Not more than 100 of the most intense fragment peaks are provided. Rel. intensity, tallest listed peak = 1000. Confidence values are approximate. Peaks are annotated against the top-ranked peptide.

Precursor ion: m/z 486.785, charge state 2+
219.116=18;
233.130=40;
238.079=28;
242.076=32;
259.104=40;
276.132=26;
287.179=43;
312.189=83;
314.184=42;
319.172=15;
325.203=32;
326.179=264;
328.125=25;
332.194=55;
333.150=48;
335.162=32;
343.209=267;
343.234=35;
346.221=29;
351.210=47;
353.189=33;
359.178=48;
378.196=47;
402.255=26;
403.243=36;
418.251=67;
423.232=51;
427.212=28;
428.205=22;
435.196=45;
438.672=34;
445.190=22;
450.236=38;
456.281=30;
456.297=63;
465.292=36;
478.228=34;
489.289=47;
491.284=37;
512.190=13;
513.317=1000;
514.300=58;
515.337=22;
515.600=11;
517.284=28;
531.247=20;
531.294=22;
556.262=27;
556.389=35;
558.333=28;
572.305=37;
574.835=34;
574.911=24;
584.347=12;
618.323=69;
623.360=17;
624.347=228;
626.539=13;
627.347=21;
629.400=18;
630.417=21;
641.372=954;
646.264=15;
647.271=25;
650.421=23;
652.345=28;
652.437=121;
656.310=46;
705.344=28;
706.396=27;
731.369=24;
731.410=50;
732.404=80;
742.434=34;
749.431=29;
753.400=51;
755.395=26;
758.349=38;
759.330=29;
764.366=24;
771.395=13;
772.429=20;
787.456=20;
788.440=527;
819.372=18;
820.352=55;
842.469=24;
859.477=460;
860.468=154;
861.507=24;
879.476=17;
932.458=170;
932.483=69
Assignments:
343.209,y3
456.297,y4
513.317,y5
641.372,y6
788.440,y7
859.477,y8
332.194,b3
517.284,b5
326.179,y3-NH3
624.347,y6-NH3
314.184,b3-H2O
276.132,int. FQ
Call: IAFQGLPAR [very high, 99%]
Molecular formula: C45H73N13O11
Calculated monoisotopic mass: 971.5553 Da
Share of listed intensity explained: 56%

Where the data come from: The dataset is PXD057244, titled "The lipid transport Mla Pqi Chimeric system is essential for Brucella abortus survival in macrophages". organism=Brucella abortus. Sample conditions: material: cell lysate; extract: Strep-tag affinity pull-down of MpcA (MagStrep XT beads). The peptides come from proteins digested with trypsin. Instrument = timsTOF Pro.